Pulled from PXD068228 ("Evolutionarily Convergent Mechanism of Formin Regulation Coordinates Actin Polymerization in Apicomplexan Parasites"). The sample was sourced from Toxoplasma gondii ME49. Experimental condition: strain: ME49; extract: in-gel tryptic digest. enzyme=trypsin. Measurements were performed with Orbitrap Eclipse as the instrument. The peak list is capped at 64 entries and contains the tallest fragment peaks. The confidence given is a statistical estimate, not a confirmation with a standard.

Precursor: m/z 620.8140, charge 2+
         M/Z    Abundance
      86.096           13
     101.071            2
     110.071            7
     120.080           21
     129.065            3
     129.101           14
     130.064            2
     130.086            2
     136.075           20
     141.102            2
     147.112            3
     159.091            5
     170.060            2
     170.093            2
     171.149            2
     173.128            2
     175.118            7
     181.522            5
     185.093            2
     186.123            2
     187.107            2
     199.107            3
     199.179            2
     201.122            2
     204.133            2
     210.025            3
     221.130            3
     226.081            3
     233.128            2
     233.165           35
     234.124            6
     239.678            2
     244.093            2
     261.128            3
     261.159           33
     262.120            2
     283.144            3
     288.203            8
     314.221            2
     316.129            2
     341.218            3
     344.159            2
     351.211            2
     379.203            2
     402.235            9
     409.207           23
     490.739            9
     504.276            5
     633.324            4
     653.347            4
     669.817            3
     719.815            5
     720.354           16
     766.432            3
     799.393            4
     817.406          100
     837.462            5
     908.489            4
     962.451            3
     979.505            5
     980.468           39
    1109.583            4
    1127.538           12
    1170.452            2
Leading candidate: IFYPSESELR (very high)
Modifications: none
Explained intensity: 70%
Protein match: Alpha-1,3-mannosyl-glycoprotein 2-beta-N-acetylglucosaminyltransferase (TGME49_266310, S8F2D0)
Taxon: Toxoplasma gondii
Residues the ladder does not order: S7-E8
Interpreted peaks: 86.10 [L/I immonium]; 120.08 [F immonium]; 136.08 [Y immonium]; 175.12 [y1]; 185.09 [internal PS]; 233.17 [a2]; 261.16 [b2]; 288.20 [y2]; 409.21 [y7++]; 490.74 [y8++]; 504.28 [y4]; 633.32 [y5]; 720.35 [y6]; 799.39 [y7-H2O]; 817.41 [y7]; 962.45 [y8-H2O]; 980.47 [y8]; 1127.54 [y9]
Looks chimeric with: GKKPEDDVFDKINSAALNNHLR, charge 4, m/z 621.08; its peaks: 186.12 [b2]; 314.22 [b3]; 653.35 [y5]; 766.43 [y6]; 1109.58 [y10]